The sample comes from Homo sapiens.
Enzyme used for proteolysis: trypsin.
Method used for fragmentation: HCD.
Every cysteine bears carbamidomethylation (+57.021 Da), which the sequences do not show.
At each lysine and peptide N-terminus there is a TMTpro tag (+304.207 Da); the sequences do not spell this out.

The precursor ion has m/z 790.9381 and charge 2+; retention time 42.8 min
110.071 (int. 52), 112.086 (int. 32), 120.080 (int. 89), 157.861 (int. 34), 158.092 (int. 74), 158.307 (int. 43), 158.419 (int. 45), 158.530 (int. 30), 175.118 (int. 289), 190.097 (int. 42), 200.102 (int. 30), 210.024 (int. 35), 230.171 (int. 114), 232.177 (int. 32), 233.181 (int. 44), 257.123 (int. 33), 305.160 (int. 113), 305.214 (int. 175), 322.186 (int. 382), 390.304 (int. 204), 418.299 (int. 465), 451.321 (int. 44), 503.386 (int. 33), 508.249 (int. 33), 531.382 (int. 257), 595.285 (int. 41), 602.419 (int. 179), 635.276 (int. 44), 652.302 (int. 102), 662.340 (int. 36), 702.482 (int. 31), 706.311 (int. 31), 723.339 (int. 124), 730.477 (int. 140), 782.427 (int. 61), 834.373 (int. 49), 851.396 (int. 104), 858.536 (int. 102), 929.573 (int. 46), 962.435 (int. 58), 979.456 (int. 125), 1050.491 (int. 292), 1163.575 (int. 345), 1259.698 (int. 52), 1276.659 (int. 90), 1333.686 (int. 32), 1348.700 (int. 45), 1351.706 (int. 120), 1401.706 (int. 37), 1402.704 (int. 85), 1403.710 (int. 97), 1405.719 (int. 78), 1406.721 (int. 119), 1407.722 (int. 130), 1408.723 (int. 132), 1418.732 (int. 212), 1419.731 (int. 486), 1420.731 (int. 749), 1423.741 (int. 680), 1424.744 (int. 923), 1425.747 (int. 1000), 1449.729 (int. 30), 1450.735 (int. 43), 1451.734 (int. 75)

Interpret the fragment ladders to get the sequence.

With m/z 790.9381 and charge 2+, the precursor has a neutral mass of 1579.862 Da.

Starting from water plus a proton (19.018), the y series reads from the C-terminus:
y1 175.118: +156.100 = R
y2 322.186: +147.068 = F
y? 508.249: +186.063 = a gap (could be W, or A + D, or E + G, in either order)
y? 595.285: +87.036 = S
y? 652.302: +57.017 = G
y? 723.339: +71.037 = A
y? 851.396: +128.057 = Q
y? 979.456: +128.060 = Q
y? 1050.491: +71.035 = A
y? 1163.575: +113.084 = L/I
Subtracting the last y ion from MH+: 417.29 = L/I with the terminal +304.21

b series, read from the N-terminus, beginning at a proton (1.007):
b1 418.299: +417.292 = L/I with the terminal +304.21
b2 531.382: +113.083 = L/I
b3 602.419: +71.037 = A
b4 730.477: +128.058 = Q
b5 858.536: +128.059 = Q
b6 929.573: +71.037 = A
b? 1259.698: +330.125 = an open gap
Spacing between the final b ion and MH+ minus water: 303.16 = a gap (could be F + R, in either order)

So far the sequence reads LLAQQAGS[186.063 Da]FR, with masses in place of the unread parts. L is written for L/I.

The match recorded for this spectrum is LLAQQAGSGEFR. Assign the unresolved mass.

- GE: calculated 186.064, observed 186.063
The whole peptide comes to 1579.864 Da, against 1579.862 measured.

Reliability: high
Annotation: 112.09 = Imm-R-NH3 | 120.08 = Imm-F | 158.09 = y(1)-NH3 | 175.12 = y(1) | 257.12 = int(QAG) | 305.16 = y(2)-NH3 | 305.21 = whole tag | 322.19 = y(2) | 390.30 = a(1) | 418.30 = b(1) | 503.39 = a(2) | 508.25 = y(4) | 531.38 = b(2) | 595.29 = y(5) | 602.42 = b(3) | 635.28 = y(6)-NH3 | 652.30 = y(6) | 702.48 = a(4) | 706.31 = y(7)-NH3 | 723.34 = y(7) | 730.48 = b(4) | 782.43 = p-NH3++ | 834.37 = y(8)-NH3 | 851.40 = y(8) | 858.54 = b(5) | 929.57 = b(6) | 962.44 = y(9)-NH3 | 979.46 = y(9) | 1050.49 = y(10) | 1163.58 = y(11) | 1259.70 = b(10)